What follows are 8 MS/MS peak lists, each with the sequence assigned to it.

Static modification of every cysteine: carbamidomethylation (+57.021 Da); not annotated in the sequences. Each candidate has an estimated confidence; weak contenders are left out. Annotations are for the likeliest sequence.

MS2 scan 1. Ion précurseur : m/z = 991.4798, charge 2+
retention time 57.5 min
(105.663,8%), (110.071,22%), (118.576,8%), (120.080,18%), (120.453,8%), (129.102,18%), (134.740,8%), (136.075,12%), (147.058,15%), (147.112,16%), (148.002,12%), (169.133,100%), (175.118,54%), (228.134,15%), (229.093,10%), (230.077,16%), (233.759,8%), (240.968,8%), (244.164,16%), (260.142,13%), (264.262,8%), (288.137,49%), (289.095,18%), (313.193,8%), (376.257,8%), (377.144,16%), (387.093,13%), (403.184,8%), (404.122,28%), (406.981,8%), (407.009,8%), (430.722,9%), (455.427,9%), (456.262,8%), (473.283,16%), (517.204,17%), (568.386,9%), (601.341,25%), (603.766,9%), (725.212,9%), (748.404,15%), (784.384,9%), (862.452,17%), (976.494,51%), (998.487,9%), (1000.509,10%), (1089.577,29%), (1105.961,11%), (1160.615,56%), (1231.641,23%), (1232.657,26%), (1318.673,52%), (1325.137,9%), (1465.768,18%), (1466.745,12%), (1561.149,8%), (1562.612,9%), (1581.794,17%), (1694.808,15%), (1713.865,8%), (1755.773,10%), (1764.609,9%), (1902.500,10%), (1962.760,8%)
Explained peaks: 175.118 is y1 +R; 473.283 is y4 +AVQ; 601.341 is y5 +Q; 748.404 is y6 +F; 862.452 is y7 +N; 976.494 is y8 +N; 1089.577 is y9 +L; 1160.615 is y10 +A; 1231.641 is y11 +A; 1318.673 is y12 +S; 1694.808 is y15 +NDF; 288.137 is b2 +(carb)-LM; 517.204 is b4 +ND; 129.102 is a1; 260.142 is a2; 228.134 is internal-LN; 229.093 is internal-NN; 230.077 is internal-ND; 377.144 is internal-NDF; 120.080 is imm(F)
Call: (carb)-LMNDFSAALNNFQAVQR, 99%
Elemental formula: C85H132N26O27S | Measured neutral mass: 1980.945 Da

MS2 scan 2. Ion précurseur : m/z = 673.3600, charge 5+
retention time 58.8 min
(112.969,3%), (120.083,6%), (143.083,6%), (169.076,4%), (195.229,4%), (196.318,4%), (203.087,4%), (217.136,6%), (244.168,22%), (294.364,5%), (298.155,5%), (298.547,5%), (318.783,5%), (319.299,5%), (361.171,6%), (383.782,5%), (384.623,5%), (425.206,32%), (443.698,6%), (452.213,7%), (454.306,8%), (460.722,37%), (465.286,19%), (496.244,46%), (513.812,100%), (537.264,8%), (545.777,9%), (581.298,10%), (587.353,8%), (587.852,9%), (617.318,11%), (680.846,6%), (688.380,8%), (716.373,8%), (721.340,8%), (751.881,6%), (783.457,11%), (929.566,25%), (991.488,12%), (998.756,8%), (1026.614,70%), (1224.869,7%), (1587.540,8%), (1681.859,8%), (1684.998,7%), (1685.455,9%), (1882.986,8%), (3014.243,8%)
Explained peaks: 244.168 is y2 +PK; 454.306 is y4 +PL; 929.566 is y9; 465.286 is y9^2; 1026.614 is y10 +P; 513.812 is y10^2; 587.353 is y11^2 +F; 688.380 is y13^2 +MA; 143.083 is b2 +AA; 721.340 is b7; 361.171 is b7^2; 425.206 is b8^2 +Q; 460.722 is b9^2 +A; 991.488 is b10 +A; 496.244 is b10^2; 545.777 is b11^2 +V; 581.298 is b12^2 +A; 680.846 is b14^2 +AQ; 716.373 is b15^2 +A; 751.881 is b16^2 +A; 452.213 is b9-NH3^2; 537.264 is b11-NH3^2; 203.087 is internal-MA; 120.083 is imm(F); 587.852 is y11^2 isotope
Call: AAQHQANQAAVAAQAAAAAATVMAFPPGALHPLPK at M+1, 85%
Elemental formula: C149H237N45O42S | Measured neutral mass: 3361.764 Da (M+1 peak)

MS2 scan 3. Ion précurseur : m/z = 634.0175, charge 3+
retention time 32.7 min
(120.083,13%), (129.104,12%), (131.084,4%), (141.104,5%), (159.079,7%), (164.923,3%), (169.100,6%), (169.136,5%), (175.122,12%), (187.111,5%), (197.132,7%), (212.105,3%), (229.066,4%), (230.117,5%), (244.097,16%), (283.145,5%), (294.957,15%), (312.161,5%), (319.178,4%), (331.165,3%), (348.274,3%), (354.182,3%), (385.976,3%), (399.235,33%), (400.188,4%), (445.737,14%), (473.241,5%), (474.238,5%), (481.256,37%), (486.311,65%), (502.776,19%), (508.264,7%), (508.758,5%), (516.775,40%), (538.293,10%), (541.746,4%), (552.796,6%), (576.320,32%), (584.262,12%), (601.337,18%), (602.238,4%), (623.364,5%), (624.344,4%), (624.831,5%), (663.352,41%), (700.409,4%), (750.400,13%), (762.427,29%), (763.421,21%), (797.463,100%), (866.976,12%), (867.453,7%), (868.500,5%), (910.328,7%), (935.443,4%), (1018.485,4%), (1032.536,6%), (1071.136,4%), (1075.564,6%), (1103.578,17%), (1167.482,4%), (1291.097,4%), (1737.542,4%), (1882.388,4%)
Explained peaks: 175.122 is y1 +R; 445.737 is y6^2; 481.256 is y7^2 +A; 1032.536 is y8 +A; 516.775 is y8^2; 1103.578 is y9 +A; 797.463 is b6; 399.235 is b6^2; 868.500 is b7 +A; 508.264 is y8-NH3^2; 538.293 is b4-H2O; 400.188 is internal-ERN
Call: RERNKLAAAKCRN(deam)RR, 90%
Elemental formula: C75H138N34O22S | Measured neutral mass: 1899.031 Da

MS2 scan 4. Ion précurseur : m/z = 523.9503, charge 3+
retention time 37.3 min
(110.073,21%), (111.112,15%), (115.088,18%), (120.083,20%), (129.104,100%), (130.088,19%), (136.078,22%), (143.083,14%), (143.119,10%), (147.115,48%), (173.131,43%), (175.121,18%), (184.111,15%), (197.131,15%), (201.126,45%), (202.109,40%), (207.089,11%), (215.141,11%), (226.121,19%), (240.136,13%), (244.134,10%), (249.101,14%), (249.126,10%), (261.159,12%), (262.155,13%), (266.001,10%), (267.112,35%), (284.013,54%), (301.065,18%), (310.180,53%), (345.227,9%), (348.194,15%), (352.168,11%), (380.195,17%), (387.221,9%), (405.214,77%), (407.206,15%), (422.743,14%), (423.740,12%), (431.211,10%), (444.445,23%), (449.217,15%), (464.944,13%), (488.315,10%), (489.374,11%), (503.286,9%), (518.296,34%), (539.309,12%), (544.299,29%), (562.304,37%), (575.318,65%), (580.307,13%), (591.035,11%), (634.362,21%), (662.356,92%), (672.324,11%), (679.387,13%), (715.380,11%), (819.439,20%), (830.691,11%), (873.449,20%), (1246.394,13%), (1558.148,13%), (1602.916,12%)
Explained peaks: 147.115 is y1 +K; 261.159 is y2 +N; 348.194 is y3 +S; 405.214 is y4 +G; 518.296 is y5 +L; 575.318 is y6 +G; 662.356 is y7 +S; 267.112 is b2 +(ac)-SH; 380.195 is b3 +L; 580.307 is b5 +SL; 679.387 is b6 +V; 129.104 is y1-H2O; 130.088 is y1-NH3; 244.134 is y2-NH3; 715.380 is y8-H2O; 873.449 is y10-H2O; 249.101 is b2-H2O; 449.217 is b4-H2O; 562.304 is b5-H2O; 819.439 is b8-H2O; 173.131 is internal-LS-CO; 201.126 is internal-LS; 110.073 is imm(H)
Call: (ac)-SHLSLVGTASGLGSNK, 99%
Elemental formula: C66H112N20O24 | Measured neutral mass: 1568.829 Da

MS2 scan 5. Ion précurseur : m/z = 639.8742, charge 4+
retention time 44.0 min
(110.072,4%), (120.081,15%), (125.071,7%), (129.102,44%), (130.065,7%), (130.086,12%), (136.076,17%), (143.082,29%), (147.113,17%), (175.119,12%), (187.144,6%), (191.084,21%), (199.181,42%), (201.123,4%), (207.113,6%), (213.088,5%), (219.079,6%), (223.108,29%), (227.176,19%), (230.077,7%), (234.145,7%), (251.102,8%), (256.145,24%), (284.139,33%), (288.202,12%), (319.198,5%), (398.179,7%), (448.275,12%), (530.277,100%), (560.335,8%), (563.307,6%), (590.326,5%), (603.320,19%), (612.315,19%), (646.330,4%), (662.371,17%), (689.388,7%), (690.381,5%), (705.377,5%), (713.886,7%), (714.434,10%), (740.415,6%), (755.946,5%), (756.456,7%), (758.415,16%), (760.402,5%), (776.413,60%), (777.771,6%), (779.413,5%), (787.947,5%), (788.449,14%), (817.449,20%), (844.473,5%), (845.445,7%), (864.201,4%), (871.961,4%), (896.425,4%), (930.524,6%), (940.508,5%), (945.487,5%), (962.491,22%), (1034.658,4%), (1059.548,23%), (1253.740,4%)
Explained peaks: 147.113 is y1 +K; 319.198 is y3 +TA; 560.335 is y5 +LQ; 689.388 is y6 +E; 817.449 is y7 +Q; 945.487 is y8 +Q; 227.176 is b2 +IL; 129.102 is y1-H2O; 130.086 is y1-NH3; 201.123 is y2-NH3; 713.886 is y12-NH3^2; 199.181 is a2; 120.081 is imm(F)
Call: ILIKKQEFLEQKIQQELQTAK, 90%
Elemental formula: C116H198N30O34 | Measured neutral mass: 2555.468 Da

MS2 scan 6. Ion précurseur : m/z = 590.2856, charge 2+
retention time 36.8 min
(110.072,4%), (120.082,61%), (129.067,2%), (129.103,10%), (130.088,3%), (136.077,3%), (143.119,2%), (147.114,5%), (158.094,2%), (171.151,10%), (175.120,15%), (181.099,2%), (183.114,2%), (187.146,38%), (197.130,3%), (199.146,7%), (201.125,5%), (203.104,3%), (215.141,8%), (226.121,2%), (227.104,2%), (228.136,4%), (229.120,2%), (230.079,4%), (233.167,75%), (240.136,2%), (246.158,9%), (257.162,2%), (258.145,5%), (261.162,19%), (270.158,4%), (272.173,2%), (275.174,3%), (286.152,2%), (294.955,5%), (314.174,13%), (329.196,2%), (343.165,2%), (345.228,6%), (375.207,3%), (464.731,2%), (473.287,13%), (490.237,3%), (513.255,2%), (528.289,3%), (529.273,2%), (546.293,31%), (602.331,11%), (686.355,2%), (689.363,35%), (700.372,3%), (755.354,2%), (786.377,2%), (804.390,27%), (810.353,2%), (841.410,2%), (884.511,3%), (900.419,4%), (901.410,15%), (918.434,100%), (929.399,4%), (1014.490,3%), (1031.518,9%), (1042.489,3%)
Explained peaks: 175.120 is y1 +R; 246.158 is y2 +A; 345.228 is y3 +V; 473.287 is y4 +Q; 602.331 is y5 +E; 689.363 is y6 +S; 804.390 is y7 +D; 918.434 is y8 +N; 1031.518 is y9 +L; 261.162 is b2 +FL; 375.207 is b3 +N; 490.237 is b4 +D; 158.094 is y1-NH3; 786.377 is y7-H2O; 900.419 is y8-H2O; 901.410 is y8-NH3; 1014.490 is y9-NH3; 233.167 is a2; 228.136 is internal-LN; 230.079 is internal-ND; 343.165 is internal-LND; 120.082 is imm(F)
Call: FLNDSEQVAR at M+1, 90%
Elemental formula: C50H79N15O18 | Measured neutral mass: 1178.557 Da (M+1 peak)

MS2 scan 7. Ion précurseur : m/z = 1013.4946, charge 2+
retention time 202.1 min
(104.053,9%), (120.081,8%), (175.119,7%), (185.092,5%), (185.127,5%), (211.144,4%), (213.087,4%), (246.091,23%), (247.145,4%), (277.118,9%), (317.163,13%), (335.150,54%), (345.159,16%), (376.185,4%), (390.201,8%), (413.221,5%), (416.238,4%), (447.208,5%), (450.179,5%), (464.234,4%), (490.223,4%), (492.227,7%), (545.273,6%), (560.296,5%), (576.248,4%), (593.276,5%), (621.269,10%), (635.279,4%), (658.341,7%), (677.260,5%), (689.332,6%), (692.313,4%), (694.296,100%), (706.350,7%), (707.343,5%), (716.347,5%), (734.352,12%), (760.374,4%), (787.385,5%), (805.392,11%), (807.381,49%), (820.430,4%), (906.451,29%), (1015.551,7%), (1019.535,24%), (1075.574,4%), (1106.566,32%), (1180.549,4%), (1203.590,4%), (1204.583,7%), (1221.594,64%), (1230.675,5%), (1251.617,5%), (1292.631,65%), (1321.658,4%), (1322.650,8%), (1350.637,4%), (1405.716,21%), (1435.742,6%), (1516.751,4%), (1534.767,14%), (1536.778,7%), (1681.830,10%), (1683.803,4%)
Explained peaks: 175.119 is y1 +R; 335.150 is y2 +C; 450.179 is y3 +D; 694.296 is y5 +PF; 807.381 is y6 +L; 906.451 is y7 +V; 1019.535 is y8 +I; 1106.566 is y9 +S; 1221.594 is y10 +N(deam); 1292.631 is y11 +A; 1405.716 is y12 +L; 1534.767 is y13 +E; 1681.830 is y14 +F; 246.091 is b3 +GGM; 345.159 is b4 +V; 492.227 is b5 +F; 621.269 is b6 +E; 734.352 is b7 +L; 805.392 is b8 +A; 545.273 is y9-NH3^2; 1203.590 is y10-H2O; 1516.751 is y13-H2O; 716.347 is b7-H2O; 787.385 is b8-H2O; 317.163 is a4; 464.234 is a5; 593.276 is a6; 185.127 is internal-LA; 211.144 is internal-LP; 247.145 is internal-VF; 277.118 is internal-FE; 376.185 is internal-VFE; 390.201 is internal-FEL; 104.053 is imm(M); 120.081 is imm(F)
Call: GGMVFELAN(deam)SIVLPFDCR, 99%
Elemental formula: C90H140N22O27S2 | Measured neutral mass: 2024.975 Da

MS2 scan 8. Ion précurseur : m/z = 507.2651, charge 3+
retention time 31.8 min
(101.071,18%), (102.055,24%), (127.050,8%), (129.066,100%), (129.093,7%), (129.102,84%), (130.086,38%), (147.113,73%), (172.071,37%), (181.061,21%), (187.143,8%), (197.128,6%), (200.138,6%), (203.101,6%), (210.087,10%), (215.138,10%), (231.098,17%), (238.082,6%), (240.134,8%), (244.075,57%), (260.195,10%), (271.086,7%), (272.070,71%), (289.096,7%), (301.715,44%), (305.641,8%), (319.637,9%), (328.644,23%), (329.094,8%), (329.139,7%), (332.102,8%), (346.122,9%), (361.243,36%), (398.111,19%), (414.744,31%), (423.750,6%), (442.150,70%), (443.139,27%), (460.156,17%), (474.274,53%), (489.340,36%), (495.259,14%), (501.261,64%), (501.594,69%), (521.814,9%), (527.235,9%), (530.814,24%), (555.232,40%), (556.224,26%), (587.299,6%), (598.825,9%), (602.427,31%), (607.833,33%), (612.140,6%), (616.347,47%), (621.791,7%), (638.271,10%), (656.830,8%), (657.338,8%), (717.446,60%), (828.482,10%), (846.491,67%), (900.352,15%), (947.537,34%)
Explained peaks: 147.113 is y1 +K; 260.195 is y2 +I; 361.243 is y3 +T; 489.340 is y4 +K; 602.427 is y5 +L; 301.715 is y5^2; 717.446 is y6 +D; 846.491 is y7 +E; 423.750 is y7^2; 947.537 is y8 +T; 474.274 is y8^2; 530.814 is y9^2 +L; 616.347 is y11^2 +GN; 289.096 is b2 +QC; 346.122 is b3 +G; 460.156 is b4 +N; 129.102 is y1-H2O; 130.086 is y1-NH3; 828.482 is y7-H2O; 414.744 is y7-H2O^2; 521.814 is y9-H2O^2; 607.833 is y11-NH3^2; 271.086 is b2-H2O; 272.070 is b2-NH3; 329.094 is b3-NH3; 442.150 is b4-H2O; 443.139 is b4-NH3; 555.232 is b5-H2O; 556.224 is b5-NH3; 900.352 is b8-H2O; 621.791 is b11-H2O^2; 101.071 is a1; 501.261 is prec-H2O^3; 501.594 is prec-NH3^3; 172.071 is internal-GN; 187.143 is internal-LT-CO; 197.128 is internal-LT-H2O; 203.101 is internal-TE-CO; 215.138 is internal-LT; 231.098 is internal-TE; 332.102 is internal-CGN; 102.055 is imm(E)
Call: QCGNLTEDLKTIK, 99%
Elemental formula: C63H110N18O23S | Measured neutral mass: 1518.773 Da

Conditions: The sample was taken from Homo sapiens. Peptides were generated by digestion with trypsin. Ions fragmented via HCD.